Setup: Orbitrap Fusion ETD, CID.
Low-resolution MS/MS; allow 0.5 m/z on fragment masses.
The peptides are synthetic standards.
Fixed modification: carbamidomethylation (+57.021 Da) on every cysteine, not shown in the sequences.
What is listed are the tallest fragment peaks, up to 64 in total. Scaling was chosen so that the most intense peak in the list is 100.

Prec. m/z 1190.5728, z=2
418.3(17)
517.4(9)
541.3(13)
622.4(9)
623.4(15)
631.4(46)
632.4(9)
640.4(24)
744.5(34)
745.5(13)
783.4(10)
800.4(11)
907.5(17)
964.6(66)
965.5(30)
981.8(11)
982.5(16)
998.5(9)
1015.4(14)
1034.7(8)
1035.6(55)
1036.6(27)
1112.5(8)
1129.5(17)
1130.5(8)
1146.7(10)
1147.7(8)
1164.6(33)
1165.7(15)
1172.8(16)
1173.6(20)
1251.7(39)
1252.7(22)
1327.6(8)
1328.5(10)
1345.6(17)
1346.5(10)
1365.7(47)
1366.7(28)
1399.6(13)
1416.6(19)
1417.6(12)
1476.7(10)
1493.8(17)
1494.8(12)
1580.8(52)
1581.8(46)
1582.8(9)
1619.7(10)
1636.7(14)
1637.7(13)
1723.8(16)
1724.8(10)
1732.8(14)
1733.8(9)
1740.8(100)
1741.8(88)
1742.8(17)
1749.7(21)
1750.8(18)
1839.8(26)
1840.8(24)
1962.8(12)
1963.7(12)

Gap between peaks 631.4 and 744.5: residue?
Subtraction gives 113.1, which matches the residue mass of leucine or isoleucine (L/I) (113.1).

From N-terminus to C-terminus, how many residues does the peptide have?
Length: 22 residues.

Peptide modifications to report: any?
No, there is none to report.

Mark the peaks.
418.3 y4, 517.4 y5 +V, 631.4 y6 +N, 744.5 y7 +I, 907.5 y8 +Y, 964.6 y9 +G, 1035.6 y10 +A, 1164.6 y11 +E, 1251.7 y12 +S, 1365.7 y13 +N, 1493.8 y14 +Q, 1580.8 y15 +S, 1740.8 y16 +C, 1839.8 y17 +V, 541.3 b5, 640.4 b6 +V, 800.4 b7 +C, 1015.4 b9 +SQ, 1129.5 b10 +N, 1345.6 b12 +SE, 1416.6 b13 +A, 1636.7 b15 +GY, 1749.7 b16 +I, 1962.8 b18 +NV, 1476.7 y14-NH3, 1723.8 y16-NH3, 622.4 b6-H2O, 623.4 b6-NH3, 783.4 b7-NH3, 998.5 b9-NH3, 1112.5 b10-NH3, 1327.6 b12-H2O, 1328.5 b12-NH3, 1399.6 b13-NH3, 1619.7 b15-NH3, 1732.8 b16-NH3, 632.4 y6 iso1, 745.5 y7 iso1, 965.5 y9 iso1, 1036.6 y10 iso1, 1130.5 b10 iso1, 1165.7 y11 iso1, 1252.7 y12 iso1, 1346.5 b12 iso1, 1366.7 y13 iso1, 1417.6 b13 iso1, 1494.8 y14 iso1, 1581.8 y15 iso1, 1637.7 b15 iso1, 1724.8 y16-NH3 iso1, 1733.8 b16-NH3 iso1, 1741.8 y16 iso1, 1750.8 b16 iso1, 1840.8 y17 iso1, 1963.7 b18 iso1

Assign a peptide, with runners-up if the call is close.
1. SPENLVCSQNSEAGYINVASLK [0.99]